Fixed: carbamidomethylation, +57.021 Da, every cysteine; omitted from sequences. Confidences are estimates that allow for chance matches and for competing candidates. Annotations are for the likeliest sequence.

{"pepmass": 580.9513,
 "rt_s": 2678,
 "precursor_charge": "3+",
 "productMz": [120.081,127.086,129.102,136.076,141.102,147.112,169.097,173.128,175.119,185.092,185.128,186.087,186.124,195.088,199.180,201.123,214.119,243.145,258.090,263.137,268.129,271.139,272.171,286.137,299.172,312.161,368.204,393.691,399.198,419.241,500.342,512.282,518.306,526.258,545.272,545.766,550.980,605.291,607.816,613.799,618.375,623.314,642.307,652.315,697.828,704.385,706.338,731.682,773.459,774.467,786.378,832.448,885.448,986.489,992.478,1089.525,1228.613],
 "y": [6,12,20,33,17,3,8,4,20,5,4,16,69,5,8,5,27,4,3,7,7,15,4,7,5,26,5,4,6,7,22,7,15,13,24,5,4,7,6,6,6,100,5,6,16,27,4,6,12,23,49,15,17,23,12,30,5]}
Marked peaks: 175.119 (y1+), 272.171 (y2+), 419.241 (y3+), 518.306 (y4+), 704.385 (y5+), 832.448 (y6+), 992.478 (y7+), 1089.525 (y8+), 545.272 (y8++), 613.799 (y9++), 642.307 (y10++), 706.338 (y11++), 652.315 (b5+), 605.291 (y9-NH3++), 697.828 (y11-NH3++), 312.161 (b2-H2O+), 120.081 (immonium F)
First choice: SK(gg)QGHPCQWVFPR
Est. probability: 0.99
Mods: a diglycine remnant of ubiquitin on K2
Molecular formula: C77H113N25O20S
Theoretical neutral mass: 1739.8314 Da
Bond coverage: 11 of 12
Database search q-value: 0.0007
Protein: E3 ubiquitin-protein ligase RNF213 (Rnf213, E9Q555)
Position in protein: 4245-4257
Species: Mus musculus
Cleavage: one end was not made by the enzyme
Residues the ladder does not order: S1-K2

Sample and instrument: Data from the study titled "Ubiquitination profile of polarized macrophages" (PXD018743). Biological source: Mus musculus. Recorded for this sample: material: macrophages; treatment: lipopolysaccharide; extract: K-ε-GG ubiquitin remnant peptide enrichment. The peptides come from proteins digested with trypsin. Instrument: Q Exactive, HCD.